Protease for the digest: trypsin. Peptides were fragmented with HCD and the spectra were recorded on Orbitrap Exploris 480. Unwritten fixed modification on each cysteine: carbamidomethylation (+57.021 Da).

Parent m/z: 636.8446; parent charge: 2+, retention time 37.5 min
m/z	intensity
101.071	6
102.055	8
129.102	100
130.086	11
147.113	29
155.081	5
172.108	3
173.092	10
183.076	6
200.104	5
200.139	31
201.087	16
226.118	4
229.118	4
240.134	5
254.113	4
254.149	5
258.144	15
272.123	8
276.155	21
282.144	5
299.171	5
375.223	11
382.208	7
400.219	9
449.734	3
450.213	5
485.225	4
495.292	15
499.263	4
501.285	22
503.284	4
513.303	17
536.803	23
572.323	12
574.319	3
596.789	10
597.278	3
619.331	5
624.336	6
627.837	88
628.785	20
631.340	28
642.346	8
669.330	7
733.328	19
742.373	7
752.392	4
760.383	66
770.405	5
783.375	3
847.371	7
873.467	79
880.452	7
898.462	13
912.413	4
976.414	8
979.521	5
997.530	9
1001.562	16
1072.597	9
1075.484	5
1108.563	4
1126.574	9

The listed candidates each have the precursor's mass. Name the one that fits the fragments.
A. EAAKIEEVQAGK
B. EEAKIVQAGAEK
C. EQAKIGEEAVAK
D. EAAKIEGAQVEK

D, EAAKIEGAQVEK.

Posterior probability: 99%
Fragment assignments:
| m/z | ion |
|---|---|
| 101.07 | immonium Q |
| 102.06 | a1 |
| 129.10 | y1-18 |
| 130.09 | y1-17 |
| 147.11 | y1 |
| 172.11 | int AQ-28 |
| 173.09 | a2 |
| 183.08 | b2-18 |
| 200.10 | int AQ |
| 200.14 | int AK |
| 201.09 | b2 |
| 229.12 | int VE |
| 254.11 | b3-18 |
| 258.14 | y2-18 |
| 272.12 | b3 |
| 276.16 | y2 |
| 299.17 | int AQV |
| 375.22 | y3 |
| 382.21 | b4-18 |
| 400.22 | b4 |
| 449.73 | b9^2 |
| 495.29 | b5-18 |
| 499.26 | b10^2 |
| 501.29 | y9^2 |
| 503.28 | y4 |
| 513.30 | b5 |
| 536.80 | y10^2 |
| 572.32 | y11^2 |
| 574.32 | y5 |
| 624.34 | b6-18 |
| 627.84 | precursor-18^2 |
| 631.34 | y6 |
| 642.35 | b6 |
| 742.37 | y7-18 |
| 752.39 | b8-18 |
| 760.38 | y7 |
| 770.41 | b8 |
| 873.47 | y8 |
| 880.45 | b9-18 |
| 898.46 | b9 |
| 979.52 | b10-18 |
| 997.53 | b10 |
| 1001.56 | y9 |
| 1072.60 | y10 |
| 1108.56 | b11-18 |
| 1126.57 | b11 |